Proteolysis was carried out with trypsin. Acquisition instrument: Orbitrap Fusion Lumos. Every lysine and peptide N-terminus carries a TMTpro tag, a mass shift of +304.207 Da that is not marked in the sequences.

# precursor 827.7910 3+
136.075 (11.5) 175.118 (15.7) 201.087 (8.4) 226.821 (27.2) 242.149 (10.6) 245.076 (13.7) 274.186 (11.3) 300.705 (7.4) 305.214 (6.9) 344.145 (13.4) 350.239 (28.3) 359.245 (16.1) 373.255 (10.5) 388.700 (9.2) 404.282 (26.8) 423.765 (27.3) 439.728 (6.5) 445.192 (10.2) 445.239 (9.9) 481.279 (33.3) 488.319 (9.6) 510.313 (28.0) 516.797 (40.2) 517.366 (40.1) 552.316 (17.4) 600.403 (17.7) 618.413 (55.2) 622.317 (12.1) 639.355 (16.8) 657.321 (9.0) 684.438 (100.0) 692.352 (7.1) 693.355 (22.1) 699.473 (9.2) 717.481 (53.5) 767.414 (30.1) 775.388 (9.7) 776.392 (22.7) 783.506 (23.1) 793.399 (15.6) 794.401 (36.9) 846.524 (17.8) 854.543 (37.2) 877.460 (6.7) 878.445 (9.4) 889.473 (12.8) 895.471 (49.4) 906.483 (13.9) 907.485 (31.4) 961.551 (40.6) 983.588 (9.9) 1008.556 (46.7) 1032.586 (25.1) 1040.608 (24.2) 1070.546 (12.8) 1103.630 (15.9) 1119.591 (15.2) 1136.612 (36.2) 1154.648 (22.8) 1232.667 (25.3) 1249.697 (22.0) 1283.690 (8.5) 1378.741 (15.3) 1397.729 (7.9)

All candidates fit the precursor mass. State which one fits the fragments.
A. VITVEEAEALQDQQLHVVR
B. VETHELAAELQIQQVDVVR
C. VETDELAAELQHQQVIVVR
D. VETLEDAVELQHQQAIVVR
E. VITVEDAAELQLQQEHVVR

Candidate E, VITVEDAAELQLQQEHVVR.

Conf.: firm
Peak identities: 175.118 y1, 274.186 y2, 373.255 y3, 510.313 y4, 639.355 y5, 767.414 y6, 895.471 y7, 1008.556 y8, 1136.612 y9, 1249.697 y10, 1378.741 y11, 404.282 b1, 517.366 b2, 618.413 b3, 717.481 b4, 846.524 b5, 961.551 b6, 1032.586 b7, 1103.630 b8, 1232.667 b9, 877.460 y7-H2O, 878.445 y7-NH3, 439.728 y7-NH3 2+, 1119.591 y9-NH3, 600.403 b3-H2O, 699.473 b4-H2O, 201.087 internal AE, 242.149 internal LQ, 245.076 internal ED, 344.145 internal VED, 445.192 internal TVED, 305.214 intact tag